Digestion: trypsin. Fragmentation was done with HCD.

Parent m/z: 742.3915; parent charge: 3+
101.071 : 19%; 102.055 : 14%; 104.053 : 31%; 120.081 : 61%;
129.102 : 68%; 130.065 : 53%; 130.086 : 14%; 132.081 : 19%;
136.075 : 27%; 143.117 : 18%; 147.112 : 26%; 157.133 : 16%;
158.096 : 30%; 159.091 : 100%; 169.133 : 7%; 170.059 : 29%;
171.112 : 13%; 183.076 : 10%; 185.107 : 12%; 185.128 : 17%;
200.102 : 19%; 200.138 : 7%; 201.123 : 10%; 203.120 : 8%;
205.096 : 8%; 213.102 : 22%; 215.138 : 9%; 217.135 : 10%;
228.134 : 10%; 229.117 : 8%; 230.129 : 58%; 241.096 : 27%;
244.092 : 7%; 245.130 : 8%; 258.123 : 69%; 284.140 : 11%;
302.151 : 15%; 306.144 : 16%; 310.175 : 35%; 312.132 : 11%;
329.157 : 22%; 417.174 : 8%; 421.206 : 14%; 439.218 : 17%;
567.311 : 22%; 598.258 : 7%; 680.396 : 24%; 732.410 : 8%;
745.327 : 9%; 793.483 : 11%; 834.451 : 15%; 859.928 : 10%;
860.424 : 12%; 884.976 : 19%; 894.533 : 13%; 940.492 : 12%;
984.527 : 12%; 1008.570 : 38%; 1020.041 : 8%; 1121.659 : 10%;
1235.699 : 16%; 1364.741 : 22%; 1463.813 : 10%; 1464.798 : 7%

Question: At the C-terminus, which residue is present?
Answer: Lysine, K.

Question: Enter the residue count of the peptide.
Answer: 19 residues long.

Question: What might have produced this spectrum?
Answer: WAAQTGFVENINTILKEYK - 99%

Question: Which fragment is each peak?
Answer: 101.071 (imm Q); 102.055 (imm E); 120.081 (imm F); 129.102 (y1-H2O); 130.086 (y1-NH3); 136.075 (imm Y); 147.112 (y1); 159.091 (imm W); 200.102 (AQ internal); 200.138 (NI-CO internal); 201.123 (VE-CO internal); 205.096 (GF internal); 215.138 (TI internal); 228.134 (NI internal); 229.117 (VE internal); 230.129 (a2); 244.092 (EN internal); 258.123 (b2); 306.144 (TGF internal); 310.175 (y2); 329.157 (b3); 421.206 (y3-H2O); 439.218 (y3); 567.311 (y4); 598.258 (b6-NH3); 680.396 (y5); 732.410 (y12²⁺); 745.327 (b7-NH3); 793.483 (y6); 834.451 (y14²⁺); 884.976 (y15²⁺); 894.533 (y7); 940.492 (y16-NH3²⁺); 984.527 (y17²⁺); 1008.570 (y8); 1020.041 (y18²⁺); 1121.659 (y9); 1235.699 (y10); 1364.741 (y11); 1463.813 (y12)

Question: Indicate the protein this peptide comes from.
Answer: Adenylate kinase 7 (AK7, Q96M32), residues 342 to 360.

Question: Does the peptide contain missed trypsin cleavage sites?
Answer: The missed-cleavage count is 1, with no cut after K16.

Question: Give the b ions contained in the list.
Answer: b2 and b3.